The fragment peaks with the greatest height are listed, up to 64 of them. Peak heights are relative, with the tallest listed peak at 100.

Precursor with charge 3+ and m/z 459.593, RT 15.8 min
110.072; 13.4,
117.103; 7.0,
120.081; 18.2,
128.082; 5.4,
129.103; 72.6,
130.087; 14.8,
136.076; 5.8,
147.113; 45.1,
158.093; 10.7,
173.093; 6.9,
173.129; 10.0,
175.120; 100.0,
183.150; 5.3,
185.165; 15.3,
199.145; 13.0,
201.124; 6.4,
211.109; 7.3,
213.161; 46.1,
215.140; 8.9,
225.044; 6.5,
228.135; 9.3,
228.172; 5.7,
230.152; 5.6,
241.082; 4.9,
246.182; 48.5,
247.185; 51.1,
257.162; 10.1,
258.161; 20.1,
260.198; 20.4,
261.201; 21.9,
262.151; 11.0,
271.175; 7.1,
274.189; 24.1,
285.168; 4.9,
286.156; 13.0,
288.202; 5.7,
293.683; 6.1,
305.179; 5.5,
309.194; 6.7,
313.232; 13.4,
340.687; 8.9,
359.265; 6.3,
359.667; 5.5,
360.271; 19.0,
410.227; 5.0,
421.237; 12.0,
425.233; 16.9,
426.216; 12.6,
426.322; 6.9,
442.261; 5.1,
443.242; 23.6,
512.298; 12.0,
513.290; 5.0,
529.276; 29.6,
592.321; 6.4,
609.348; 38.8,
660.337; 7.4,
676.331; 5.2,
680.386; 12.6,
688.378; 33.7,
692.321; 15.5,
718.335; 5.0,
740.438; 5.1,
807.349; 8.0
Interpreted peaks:
110.072 → immonium H
120.081 → immonium F
158.093 → y1-NH3
175.120 → y1
271.175 → y2-NH3
285.168 → b4^2
288.202 → y2
305.179 → y5^2
340.687 → b5-NH3^2
512.298 → y4
592.321 → y5-NH3
609.348 → y5
680.386 → y6
Candidates, best first:
1. KRHFQAPSHIR 99%
Mods: none
Calculated mass: 1375.7585 Da
Bond coverage: 6 of 10
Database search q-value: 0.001
From protein: GEO07453p1 (RpL26, Q9VVU2)
Residues: 16-26
Protein's organism: Drosophila melanogaster
Order not shown by the fragments: K1-F4, S8-H9

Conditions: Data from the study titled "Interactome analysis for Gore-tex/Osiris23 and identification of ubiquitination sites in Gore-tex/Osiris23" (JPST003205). The biological source of the sample is Drosophila melanogaster. Recorded for this sample: strain: Schneider 2 (S2) cells; material: cultured cells; medium: Sf-900II serum-free medium. Proteolysis: trypsin.